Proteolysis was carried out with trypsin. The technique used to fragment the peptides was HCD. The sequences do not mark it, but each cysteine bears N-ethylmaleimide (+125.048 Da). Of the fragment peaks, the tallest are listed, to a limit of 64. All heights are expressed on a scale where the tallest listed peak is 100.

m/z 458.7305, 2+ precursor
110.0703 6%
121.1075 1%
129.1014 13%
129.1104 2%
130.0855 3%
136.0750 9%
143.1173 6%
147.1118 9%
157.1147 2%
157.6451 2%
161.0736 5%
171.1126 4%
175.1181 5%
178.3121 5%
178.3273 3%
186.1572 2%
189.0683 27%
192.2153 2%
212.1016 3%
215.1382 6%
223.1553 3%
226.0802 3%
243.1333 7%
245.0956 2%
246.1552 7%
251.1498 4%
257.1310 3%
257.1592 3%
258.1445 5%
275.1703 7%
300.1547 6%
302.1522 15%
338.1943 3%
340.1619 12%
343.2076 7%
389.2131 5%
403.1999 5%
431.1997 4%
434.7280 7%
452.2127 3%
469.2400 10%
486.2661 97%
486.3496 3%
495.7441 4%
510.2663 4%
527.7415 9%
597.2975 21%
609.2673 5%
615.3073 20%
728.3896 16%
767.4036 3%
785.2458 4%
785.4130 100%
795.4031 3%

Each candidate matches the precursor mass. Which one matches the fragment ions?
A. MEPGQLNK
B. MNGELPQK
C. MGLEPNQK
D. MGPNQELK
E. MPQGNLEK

Candidate C. The number of matched b and y ions is 2 for A, 3 for B, 9 for C, 4 for D and 2 for E.

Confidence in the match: high, 99%
Peak annotations: 147.1118: y1 | 275.1703: y2 | 389.2131: y3 | 486.2661: y4 | 615.3073: y5 | 728.3896: y6 | 785.4130: y7 | 189.0683: b2 | 302.1522: b3 | 129.1014: y1-H2O | 130.0855: y1-NH3 | 257.1592: y2-H2O | 258.1445: y2-NH3 | 469.2400: y4-NH3 | 597.2975: y5-H2O | 767.4036: y7-H2O | 161.0736: a2 | 143.1173: internal GL-CO | 171.1126: internal GL | 212.1016: internal PN | 215.1382: internal LE-CO | 243.1333: internal LE | 300.1547: internal GLE | 340.1619: internal PNQ